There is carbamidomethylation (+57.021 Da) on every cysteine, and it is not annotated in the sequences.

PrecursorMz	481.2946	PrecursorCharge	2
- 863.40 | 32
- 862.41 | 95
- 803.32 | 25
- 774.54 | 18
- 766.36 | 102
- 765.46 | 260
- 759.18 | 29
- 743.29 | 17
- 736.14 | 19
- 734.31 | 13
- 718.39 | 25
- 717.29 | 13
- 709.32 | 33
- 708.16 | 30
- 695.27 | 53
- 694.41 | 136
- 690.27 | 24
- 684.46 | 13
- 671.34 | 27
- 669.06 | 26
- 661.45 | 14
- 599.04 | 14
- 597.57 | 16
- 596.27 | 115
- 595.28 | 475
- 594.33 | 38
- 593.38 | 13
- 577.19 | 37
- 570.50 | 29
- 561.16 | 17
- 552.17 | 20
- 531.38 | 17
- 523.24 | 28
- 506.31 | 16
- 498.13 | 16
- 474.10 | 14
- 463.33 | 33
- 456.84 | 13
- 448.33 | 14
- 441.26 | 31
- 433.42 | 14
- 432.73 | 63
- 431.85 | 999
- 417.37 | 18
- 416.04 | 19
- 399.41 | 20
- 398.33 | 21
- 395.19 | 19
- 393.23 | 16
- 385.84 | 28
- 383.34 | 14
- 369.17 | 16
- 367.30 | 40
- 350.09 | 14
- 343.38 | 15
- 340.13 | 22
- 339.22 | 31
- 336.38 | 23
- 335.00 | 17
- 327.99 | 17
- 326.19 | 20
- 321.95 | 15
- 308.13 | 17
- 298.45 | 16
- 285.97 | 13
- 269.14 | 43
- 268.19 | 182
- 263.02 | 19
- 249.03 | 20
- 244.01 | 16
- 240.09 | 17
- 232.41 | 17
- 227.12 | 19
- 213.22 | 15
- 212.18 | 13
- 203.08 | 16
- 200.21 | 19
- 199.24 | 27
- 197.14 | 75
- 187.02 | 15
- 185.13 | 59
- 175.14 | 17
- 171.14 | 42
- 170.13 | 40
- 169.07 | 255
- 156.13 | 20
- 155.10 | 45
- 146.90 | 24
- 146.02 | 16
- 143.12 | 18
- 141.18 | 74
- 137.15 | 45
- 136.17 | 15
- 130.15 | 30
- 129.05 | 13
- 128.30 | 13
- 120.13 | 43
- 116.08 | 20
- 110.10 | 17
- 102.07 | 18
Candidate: VPAVPETLK(+8)
Assignment confidence: high
Modified residues: a heavy SILAC label on K9 | Elemental formula: C38[13C]6H76N8[15N]2O13 | Matched intensity: 59% | Bonds covered: 4 of 8 | Observed mass: 960.575 Da
Ion assignments:
- y1-H2O, 137.15
- y1, 155.10
- a2, 169.07
- b2, 197.14
- b3 or y2, 268.19
- b4, 367.30
- y8^2, 431.85
- y5, 595.28
- y5 iso1, 596.27
- y6 or b7, 694.41
- y7, 765.46
- y7 iso1, 766.36
- y8, 862.41
- y8 iso1, 863.40

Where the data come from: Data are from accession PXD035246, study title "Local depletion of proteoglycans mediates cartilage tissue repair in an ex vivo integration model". organism=Sus scrofa domesticus. Recorded for this sample: material: articular cartilage explant; medium: SILAC DMEM with 10% dialyzed FBS, heavy arginine and lysine. Protease for the digest: trypsin. Instrument: Orbitrap Fusion Lumos, HCD. Expect fragment mass errors of up to 0.5 m/z.